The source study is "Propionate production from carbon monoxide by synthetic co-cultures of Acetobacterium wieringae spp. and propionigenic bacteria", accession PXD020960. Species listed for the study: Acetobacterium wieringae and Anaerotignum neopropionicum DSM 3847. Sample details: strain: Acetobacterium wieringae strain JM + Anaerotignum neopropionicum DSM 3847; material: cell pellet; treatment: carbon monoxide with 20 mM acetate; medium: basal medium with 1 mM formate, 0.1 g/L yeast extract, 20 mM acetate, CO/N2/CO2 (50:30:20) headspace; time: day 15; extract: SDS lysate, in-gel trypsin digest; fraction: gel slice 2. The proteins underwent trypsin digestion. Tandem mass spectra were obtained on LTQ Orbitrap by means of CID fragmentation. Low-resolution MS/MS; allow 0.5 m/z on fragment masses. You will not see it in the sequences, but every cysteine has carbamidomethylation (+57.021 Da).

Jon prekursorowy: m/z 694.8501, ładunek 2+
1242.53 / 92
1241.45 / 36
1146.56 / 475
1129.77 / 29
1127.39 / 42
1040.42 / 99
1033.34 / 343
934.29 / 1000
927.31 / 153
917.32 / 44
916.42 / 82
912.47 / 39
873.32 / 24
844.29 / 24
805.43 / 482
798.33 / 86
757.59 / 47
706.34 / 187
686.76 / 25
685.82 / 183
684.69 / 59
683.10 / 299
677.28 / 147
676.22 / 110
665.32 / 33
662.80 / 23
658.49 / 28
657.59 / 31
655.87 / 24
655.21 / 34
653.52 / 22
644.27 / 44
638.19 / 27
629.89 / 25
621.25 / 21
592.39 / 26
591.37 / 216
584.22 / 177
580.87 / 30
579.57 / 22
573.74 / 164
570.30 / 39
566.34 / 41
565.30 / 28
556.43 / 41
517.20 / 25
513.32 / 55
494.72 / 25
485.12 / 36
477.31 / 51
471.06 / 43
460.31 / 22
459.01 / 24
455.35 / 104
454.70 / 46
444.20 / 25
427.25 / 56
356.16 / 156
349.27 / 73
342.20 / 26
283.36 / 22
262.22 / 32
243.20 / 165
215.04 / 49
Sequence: IELVEVDNQSDK 0.99
PTMs: none; Calculated mass: 1387.6831 Da; Share of listed intensity explained: 73%; Backbone bonds with an ion: 10 of 11; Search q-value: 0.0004; Neutral mass: 1387.686 Da
Fragment assignments: a2 (215.04), b2 (243.20), y2 (262.22), y3 (349.27), b3 (356.16), a4 (427.25), b4 (455.35), y4-NH3 (460.31), y4 (477.31), y9++ (517.20), a5 (556.43), b5-H2O (566.34), y10++ (573.74), b5 (584.22), y5 (591.37), y5 isotope (592.39), b6-H2O (665.32), parent-H2O++ (685.82), y6 (706.34), b7 (798.33), y7 (805.43), b8 (912.47), y8-H2O (916.42), y8 (934.29), y9 (1033.34), b9 (1040.42), b10 (1127.39), y10 (1146.56), b11 (1242.53)